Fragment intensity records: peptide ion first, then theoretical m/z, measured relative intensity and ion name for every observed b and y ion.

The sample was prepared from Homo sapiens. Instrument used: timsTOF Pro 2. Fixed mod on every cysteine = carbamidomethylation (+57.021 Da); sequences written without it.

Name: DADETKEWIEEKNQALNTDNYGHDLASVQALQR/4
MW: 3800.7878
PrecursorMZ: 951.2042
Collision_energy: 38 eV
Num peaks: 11
615.357 999 y5
619.336 446 y11^2+
789.326 907 b7
872.495 784 y8
951.459 722 y17^2+
1008.001 154 y18^2+
1043.519 922 y19^2+
1100.606 307 y10
1164.570 722 y21^2+
1254.562 369 b21^2+
1465.657 753 b25^2+

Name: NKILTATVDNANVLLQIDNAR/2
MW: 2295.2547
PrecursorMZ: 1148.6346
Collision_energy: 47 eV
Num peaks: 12
469.313 114 b4
570.361 590 b5
641.398 136 b6
742.446 125 b7
829.453 443 y7
841.514 136 b8
942.537 477 y8
1141.621 999 b11
1226.685 114 y11
1255.664 125 b12
1340.728 590 y12
1580.901 125 b15

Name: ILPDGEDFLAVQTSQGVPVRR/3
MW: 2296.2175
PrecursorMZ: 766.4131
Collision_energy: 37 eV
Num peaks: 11
527.341 430 y4
613.852 184 y11^2+
649.370 353 y12^2+
683.431 323 y6
705.912 323 y13^2+
779.447 154 y14^2+
836.960 584 y15^2+
901.481 876 y16^2+
929.992 968 y17^2+
987.506 999 y18^2+
1036.032 784 y19^2+

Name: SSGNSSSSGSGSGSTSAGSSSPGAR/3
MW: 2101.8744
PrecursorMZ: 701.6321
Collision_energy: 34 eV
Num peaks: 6
487.262 879 y5
607.232 567 b7
661.326 343 y7
694.264 358 b8
718.348 432 y8
789.385 999 y9

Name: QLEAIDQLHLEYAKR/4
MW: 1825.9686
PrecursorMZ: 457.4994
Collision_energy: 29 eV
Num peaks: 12
303.214 336 y2
371.193 592 b3
374.251 283 y3
458.754 999 y7^2+
515.296 424 y8^2+
537.314 416 y4
555.314 150 b5
636.838 97 y10^2+
666.357 592 y5
779.441 699 y6
916.500 716 y7
1029.584 380 y8

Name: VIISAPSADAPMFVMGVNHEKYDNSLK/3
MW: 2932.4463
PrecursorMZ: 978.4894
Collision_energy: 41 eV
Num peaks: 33
213.160 382 b2
326.244 202 b3
347.229 106 y3
413.276 162 b4
461.272 258 y4
484.313 195 b5
567.283 109 y9^2+
576.299 190 y5
624.304 53 y10^2+
668.398 53 b7
702.349 91 y12^2+
739.362 99 y6
817.404 164 y14^2+
854.462 99 b9
867.457 33 y7
890.938 144 y15^2+
996.500 119 y8
1004.985 205 y17^2+
1040.503 218 y18^2+
1098.017 306 y19^2+
1098.053 144 b21^2+
1133.535 81 y20^2+
1133.559 28 y9
1177.051 185 y21^2+
1225.578 999 y22^2+
1247.601 78 y10
1261.096 200 y23^2+
1300.661 53 b13
1304.612 299 y24^2+
1346.670 68 y11
1361.154 197 y25^2+
1403.691 56 y12
1534.732 33 y13

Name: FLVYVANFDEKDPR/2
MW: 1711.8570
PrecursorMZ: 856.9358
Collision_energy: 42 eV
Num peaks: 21
261.160 300 b2
272.172 999 y2
360.228 537 b3
387.199 36 y3
515.294 83 y4
523.292 280 b4
622.360 130 b5
644.336 125 y5
693.397 37 b6
759.363 47 y6
807.440 14 b7
906.432 83 y7
954.508 17 b8
1020.474 185 y8
1091.512 362 y9
1190.580 180 y10
1198.578 36 b10
1326.673 49 b11
1353.643 219 y11
1441.700 328 b12
1452.712 69 y12

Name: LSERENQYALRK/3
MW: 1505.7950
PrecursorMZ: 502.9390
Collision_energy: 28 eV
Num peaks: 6
487.335 879 y4
615.310 492 b5
650.398 179 y5
697.363 999 y11^2+
729.353 760 b6
778.457 507 y6

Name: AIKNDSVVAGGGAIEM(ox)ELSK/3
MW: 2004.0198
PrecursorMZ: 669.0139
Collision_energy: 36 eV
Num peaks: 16
315.166 696 b6^2+
347.229 135 y3
433.220 247 y7^2+
476.271 438 y4
535.285 662 b12^2+
623.307 595 y5
629.325 112 b6
728.394 999 b7
752.349 270 y6
827.462 460 b8
865.434 460 y7
936.471 483 y8
993.492 236 y9
1050.514 707 y10
1107.535 427 y11
1178.572 415 y12

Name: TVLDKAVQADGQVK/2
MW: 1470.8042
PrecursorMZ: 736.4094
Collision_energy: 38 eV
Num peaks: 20
246.181 141 y2
314.207 478 b3
374.240 130 y3
429.234 109 b4
431.261 727 y4
546.288 586 y5
557.329 608 b5
617.325 271 y6
628.366 999 b6
727.435 500 b7
745.384 293 y7
844.452 293 y8
855.493 293 b8
915.489 988 y9
926.531 630 b9
1041.557 141 b10
1043.584 141 y10
1158.611 380 y11
1226.638 261 b12
1271.695 250 y12

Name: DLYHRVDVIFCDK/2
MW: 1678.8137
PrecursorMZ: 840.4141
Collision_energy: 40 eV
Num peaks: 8
422.170 999 y3
569.239 575 y4
685.342 774 b5
899.437 125 b7
995.487 137 y8
1111.589 475 b9
1258.658 575 b10
1533.715 524 b12

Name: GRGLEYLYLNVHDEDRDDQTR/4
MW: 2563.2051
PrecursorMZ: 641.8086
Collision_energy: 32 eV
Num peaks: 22
395.694 242 y6^2+
404.225 457 y3
453.207 189 y7^2+
476.748 157 b8^2+
513.278 424 b5
517.729 490 y8^2+
519.252 398 y4
575.242 725 y9^2+
634.279 333 y5
643.771 999 y10^2+
676.341 875 b6
693.306 65 y11^2+
750.327 868 y12^2+
765.889 327 b13^2+
789.425 653 b7
790.380 144 y6
806.869 229 y13^2+
888.401 65 y14^2+
952.489 157 b8
1026.474 72 y16^2+
1034.450 157 y8
1065.573 320 b9